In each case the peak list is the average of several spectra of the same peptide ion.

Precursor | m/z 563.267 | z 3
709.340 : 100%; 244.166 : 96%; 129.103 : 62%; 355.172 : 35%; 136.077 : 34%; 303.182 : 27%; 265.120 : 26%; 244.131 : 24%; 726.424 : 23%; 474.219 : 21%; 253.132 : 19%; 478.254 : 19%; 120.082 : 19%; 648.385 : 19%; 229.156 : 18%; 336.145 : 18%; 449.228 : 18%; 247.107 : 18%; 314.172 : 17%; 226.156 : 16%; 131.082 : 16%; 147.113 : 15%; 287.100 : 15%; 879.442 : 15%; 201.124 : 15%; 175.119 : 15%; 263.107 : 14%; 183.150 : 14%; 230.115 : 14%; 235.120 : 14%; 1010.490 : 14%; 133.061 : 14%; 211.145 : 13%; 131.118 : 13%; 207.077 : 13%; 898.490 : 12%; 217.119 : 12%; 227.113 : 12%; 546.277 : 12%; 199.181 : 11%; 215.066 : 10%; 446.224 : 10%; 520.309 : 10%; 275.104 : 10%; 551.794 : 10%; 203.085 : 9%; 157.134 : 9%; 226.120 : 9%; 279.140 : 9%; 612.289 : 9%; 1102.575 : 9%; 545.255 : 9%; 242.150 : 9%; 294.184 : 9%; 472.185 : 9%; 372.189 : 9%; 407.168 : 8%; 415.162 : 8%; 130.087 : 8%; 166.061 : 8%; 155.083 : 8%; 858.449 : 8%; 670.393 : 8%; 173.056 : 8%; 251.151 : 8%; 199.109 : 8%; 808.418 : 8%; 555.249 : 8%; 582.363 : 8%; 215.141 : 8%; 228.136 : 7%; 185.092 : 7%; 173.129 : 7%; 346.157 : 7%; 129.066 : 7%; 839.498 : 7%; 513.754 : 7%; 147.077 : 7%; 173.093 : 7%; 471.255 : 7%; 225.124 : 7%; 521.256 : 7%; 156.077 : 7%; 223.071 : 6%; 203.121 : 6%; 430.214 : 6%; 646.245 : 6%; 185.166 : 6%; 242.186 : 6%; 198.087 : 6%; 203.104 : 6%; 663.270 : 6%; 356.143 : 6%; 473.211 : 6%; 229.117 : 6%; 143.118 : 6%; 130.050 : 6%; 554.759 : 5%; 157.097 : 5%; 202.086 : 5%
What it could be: {"EYGTGAVMAVPGHDQR": 0.99}
Modifications: none | Backbone bonds with an ion: 7 of 15 | Organism: Escherichia coli
Peak identities: {"y6": 709.34, "y6(2+)": 355.17, "Imm-Y": 136.08, "y2": 303.18, "a2": 265.12, "y8": 879.44, "y1": 175.12, "TGA internal": 230.12, "y9": 1010.49, "y10-H2O(2+)": 546.28, "b2-H2O": 275.10, "y5": 612.29, "PGHD internal": 407.17, "y7": 808.42, "GAV internal": 228.14}

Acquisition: Sampled organism(s): Escherichia coli. Spectra were acquired by HCD fragmentation.